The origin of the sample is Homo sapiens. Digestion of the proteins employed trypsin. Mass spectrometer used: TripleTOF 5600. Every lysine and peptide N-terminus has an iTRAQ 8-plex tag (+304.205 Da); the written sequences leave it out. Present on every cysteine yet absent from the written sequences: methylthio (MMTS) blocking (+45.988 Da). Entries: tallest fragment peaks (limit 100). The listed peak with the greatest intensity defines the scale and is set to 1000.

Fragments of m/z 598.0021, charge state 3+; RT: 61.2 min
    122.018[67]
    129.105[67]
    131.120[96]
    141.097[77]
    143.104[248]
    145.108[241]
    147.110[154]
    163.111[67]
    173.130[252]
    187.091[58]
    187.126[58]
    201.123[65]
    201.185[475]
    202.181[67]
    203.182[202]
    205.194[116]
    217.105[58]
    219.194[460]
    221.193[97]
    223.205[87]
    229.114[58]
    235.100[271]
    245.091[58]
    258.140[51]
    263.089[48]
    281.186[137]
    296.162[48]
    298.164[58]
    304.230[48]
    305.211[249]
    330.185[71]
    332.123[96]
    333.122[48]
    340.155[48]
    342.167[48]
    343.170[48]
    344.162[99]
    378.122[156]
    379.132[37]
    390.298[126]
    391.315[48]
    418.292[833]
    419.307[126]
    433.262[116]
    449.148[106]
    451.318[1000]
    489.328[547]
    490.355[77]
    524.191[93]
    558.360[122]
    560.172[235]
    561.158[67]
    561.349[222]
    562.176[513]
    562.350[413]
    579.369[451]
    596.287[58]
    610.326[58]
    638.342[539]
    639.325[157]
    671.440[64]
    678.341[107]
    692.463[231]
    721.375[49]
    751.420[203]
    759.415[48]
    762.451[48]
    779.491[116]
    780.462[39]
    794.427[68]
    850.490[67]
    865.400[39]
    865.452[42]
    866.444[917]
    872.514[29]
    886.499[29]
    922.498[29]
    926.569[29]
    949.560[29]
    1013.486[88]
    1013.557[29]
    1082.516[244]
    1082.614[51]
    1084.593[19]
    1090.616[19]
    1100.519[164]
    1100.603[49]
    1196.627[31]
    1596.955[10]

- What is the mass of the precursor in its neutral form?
  That works out to 1790.984 Da: (m/z − 1.00728) × 3.

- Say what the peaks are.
  173.13 int(SL-CO), 201.12 int(SL), 263.09 int(CL), 305.21 whole tag, 390.30 a1, 418.29 b1, 451.32 y1, 489.33 b2, 562.35 y2-NH3, 579.37 y2, 610.33 a3, 638.34 b3, 692.46 y3, 751.42 b4, 779.49 y4, 866.44 b5, 926.57 y5, 1082.52 b7-H2O

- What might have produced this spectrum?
  IACLDFSLQK
Chance of being right: 99%

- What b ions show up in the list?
  b1, b2, b3, b4 and b5.